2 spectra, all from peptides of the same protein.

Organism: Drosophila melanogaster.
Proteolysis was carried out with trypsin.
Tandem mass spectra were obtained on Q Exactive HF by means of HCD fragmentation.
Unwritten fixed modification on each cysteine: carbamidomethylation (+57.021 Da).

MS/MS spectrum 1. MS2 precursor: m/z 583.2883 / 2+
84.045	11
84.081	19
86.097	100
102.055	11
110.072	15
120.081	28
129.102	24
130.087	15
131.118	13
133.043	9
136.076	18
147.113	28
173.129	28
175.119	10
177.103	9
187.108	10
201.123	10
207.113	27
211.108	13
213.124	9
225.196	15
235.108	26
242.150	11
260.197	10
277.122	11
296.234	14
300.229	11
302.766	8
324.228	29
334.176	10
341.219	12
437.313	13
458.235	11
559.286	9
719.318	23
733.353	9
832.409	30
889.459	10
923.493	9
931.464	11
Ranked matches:
- SFVICTPGER: confident, 99%
Peak assignments:
86.097 → immonium L/I
832.409 → y_7
120.081 → immonium F
207.113 → a_2
235.108 → b_2
719.318 → y_6
458.235 → y_4
102.055 → immonium E
84.045 → immonium E-H2O
931.464 → y_8
334.176 → b_3
175.119 → y_1
133.043 → immonium C(cam)
559.286 → y_5

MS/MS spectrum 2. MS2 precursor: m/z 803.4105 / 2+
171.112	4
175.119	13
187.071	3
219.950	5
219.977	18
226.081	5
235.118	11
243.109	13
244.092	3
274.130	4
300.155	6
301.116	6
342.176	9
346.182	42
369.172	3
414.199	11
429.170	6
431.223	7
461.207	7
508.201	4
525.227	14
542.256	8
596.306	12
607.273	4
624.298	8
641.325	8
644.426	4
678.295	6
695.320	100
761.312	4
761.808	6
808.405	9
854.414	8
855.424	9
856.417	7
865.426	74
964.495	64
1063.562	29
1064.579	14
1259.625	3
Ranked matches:
- LGEDQVVGLPHDGNR: fairly confident, 90%
Peak assignments:
695.320 → y_6
865.426 → y_8
964.495 → y_9
346.182 → y_3
1063.562 → y_10
525.227 → b_5-H2O
175.119 → y_1
235.118 → internal PH
808.405 → y_7
624.298 → b_6-H2O
461.207 → y_4
678.295 → y_6-NH3
300.155 → b_3
171.112 → b_2
187.071 → internal GE
244.092 → internal DQ

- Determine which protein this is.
  Complex I assembly factor Egm, mitochondrial (Egm, Q5U117).

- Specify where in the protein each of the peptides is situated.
  SFVICTPGER (231-240), LGEDQVVGLPHDGNR (300-314).

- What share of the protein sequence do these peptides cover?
  Coverage 4% (25/639 residues).